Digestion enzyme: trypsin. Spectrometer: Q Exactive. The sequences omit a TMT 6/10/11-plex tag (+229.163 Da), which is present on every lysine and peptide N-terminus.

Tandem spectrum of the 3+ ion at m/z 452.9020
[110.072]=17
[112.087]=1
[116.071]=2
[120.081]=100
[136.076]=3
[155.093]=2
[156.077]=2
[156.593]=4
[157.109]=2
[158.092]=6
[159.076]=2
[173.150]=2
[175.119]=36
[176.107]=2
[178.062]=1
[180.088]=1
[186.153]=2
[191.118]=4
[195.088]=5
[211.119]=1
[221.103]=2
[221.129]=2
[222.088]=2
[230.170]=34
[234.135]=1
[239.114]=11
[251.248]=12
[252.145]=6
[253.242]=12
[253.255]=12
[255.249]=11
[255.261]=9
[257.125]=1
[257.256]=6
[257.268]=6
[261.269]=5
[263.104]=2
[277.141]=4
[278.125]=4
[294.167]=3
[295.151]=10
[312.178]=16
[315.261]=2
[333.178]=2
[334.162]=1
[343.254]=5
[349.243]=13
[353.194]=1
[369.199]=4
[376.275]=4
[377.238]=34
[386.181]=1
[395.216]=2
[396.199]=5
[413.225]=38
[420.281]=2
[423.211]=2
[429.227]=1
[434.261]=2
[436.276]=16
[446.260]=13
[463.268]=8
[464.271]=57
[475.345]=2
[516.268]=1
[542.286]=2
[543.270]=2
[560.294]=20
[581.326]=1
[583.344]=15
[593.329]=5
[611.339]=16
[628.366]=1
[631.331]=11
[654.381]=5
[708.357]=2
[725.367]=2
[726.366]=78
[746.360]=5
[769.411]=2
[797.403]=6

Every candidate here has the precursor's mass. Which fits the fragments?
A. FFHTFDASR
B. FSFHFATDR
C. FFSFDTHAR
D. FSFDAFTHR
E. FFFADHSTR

D

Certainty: confident, 99%
Interpreted peaks:
ion	m/z
imm H	110.072
imm R-17	112.087
imm F	120.081
y2^2	156.593
y1-18	157.109
y1-17	158.092
y1	175.119
internal TH-28	211.119
internal TH-18	221.103
cleaved tag	230.170
internal TH	239.114
internal FD	263.104
y2-18	294.167
y2-17	295.151
y2	312.178
a1	349.243
b1	377.238
internal FTH	386.181
y3-18	395.216
y3-17	396.199
y3	413.225
a2	436.276
b2-18	446.260
b2	464.271
y4-18	542.286
y4-17	543.270
y4	560.294
a3	583.344
b3-18	593.329
b3	611.339
y5	631.331
b4-18	708.357
b4	726.366
y6	746.360
a5	769.411
b5	797.403